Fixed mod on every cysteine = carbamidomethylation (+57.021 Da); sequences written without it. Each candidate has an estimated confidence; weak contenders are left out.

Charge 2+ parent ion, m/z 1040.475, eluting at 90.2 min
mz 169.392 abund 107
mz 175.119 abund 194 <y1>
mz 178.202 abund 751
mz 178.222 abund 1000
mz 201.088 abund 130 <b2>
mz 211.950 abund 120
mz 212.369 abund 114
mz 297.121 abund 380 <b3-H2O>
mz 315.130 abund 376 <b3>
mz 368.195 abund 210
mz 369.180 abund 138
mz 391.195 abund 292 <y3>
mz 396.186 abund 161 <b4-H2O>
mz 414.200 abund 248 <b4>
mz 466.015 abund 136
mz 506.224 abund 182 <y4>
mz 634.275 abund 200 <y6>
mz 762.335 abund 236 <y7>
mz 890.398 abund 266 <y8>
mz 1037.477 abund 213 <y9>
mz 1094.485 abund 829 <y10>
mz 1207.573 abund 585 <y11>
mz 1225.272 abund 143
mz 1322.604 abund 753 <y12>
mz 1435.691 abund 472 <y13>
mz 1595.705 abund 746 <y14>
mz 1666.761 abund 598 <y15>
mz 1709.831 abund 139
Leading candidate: EANVACLDLGFQQGADSER
Confidence: 99%
Also possible: none
Monoisotopic mass: 2078.9327 Da | Intensity explained: 71% | Bond coverage: 15 of 18

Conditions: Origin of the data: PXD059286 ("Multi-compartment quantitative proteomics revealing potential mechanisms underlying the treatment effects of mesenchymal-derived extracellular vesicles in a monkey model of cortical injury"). The specimen is from Macaca mulatta. Aged female rhesus monkeys received a cortical injury to the hand area of primary motor cortex and were given intravenous vehicle (PBS) or mesenchymal stromal cell-derived extracellular vesicles; brain tissue, CSF and plasma proteomes were profiled over time. These runs are depleted plasma collected 14 days after injury, before the second infusion, from six monkeys. The sample: material: depleted plasma; health: cortical injury of primary motor cortex; time: 14 days after injury (before second infusion). The proteins were cleaved with trypsin. Note that the data were acquired on Orbitrap Fusion Lumos with HCD fragmentation.